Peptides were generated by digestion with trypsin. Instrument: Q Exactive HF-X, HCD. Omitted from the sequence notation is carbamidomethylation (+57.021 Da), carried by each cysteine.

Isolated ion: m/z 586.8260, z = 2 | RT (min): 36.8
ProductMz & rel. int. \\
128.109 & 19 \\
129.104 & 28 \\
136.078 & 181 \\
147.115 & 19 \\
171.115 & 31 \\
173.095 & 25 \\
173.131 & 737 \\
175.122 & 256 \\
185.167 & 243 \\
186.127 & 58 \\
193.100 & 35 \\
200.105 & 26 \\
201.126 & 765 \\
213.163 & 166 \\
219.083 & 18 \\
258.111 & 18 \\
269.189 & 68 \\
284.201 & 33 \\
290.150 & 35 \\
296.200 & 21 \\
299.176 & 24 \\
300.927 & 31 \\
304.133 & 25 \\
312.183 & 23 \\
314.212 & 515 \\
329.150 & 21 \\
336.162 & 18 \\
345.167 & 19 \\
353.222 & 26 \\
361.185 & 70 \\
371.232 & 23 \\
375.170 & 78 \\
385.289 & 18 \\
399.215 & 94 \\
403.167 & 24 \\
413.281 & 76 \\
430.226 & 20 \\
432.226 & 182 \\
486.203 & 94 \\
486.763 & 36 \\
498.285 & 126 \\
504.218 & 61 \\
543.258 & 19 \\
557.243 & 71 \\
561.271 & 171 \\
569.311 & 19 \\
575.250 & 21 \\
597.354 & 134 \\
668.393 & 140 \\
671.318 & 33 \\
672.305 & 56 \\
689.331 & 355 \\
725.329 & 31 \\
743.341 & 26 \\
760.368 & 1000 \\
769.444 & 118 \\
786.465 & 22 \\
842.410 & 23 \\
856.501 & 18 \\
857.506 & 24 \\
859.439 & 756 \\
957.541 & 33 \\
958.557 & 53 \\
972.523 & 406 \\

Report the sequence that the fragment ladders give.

Precursor at m/z 586.8260 and 2+, hence neutral mass 1171.637 Da.

The y-ion series, read from the C-terminus, with a start of 19.018 (water plus a proton):
y1 175.122: +156.104 = R
y2 290.150: +115.028 = D
y3 361.185: +71.035 = A
y4 432.226: +71.041 = A
y5 561.271: +129.045 = E
y6 689.331: +128.060 = Q
y7 760.368: +71.037 = A
y8 859.439: +99.071 = V
y9 972.523: +113.084 = L/I
Beyond the last y ion, up to the whole peptide (MH+): 200.12 = a gap (could be L/I + S, or T + V, in either order)

b series from the N-terminal end, starting value H+ (1.007):
b2 201.126: +200.119 = a gap (could be L/I + S, or T + V, in either order)
b3 314.212: +113.086 = L/I
b4 413.281: +99.069 = V

Partial sequence: [200.119]LVAQEAADR. Leu and Ile weigh the same, so both are written L.

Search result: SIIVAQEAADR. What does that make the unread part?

- SI: calculated 200.116, observed 200.119
Total: 1171.620 Da calculated, 1171.637 Da from the precursor.

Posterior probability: 99%
Fragment matches: 171.115 is int VA, 173.131 is a2, 175.122 is y1, 185.167 is int IV-CO, 200.105 is int AQ, 201.126 is b2, 213.163 is int IV, 258.111 is int QE, 284.201 is int IVA, 290.150 is y2, 296.200 is b3-H2O, 299.176 is int VAQ, 314.212 is b3, 329.150 is int AQE, 336.162 is y6-H2O²⁺, 345.167 is y6²⁺, 361.185 is y3, 385.289 is a4, 413.281 is b4, 430.226 is y8²⁺, 432.226 is y4, 486.763 is y9²⁺, 543.258 is y5-H2O, 561.271 is y5, 671.318 is y6-H2O, 672.305 is y6-NH3, 689.331 is y6, 743.341 is y7-NH3, 760.368 is y7, 842.410 is y8-NH3, 859.439 is y8, 972.523 is y9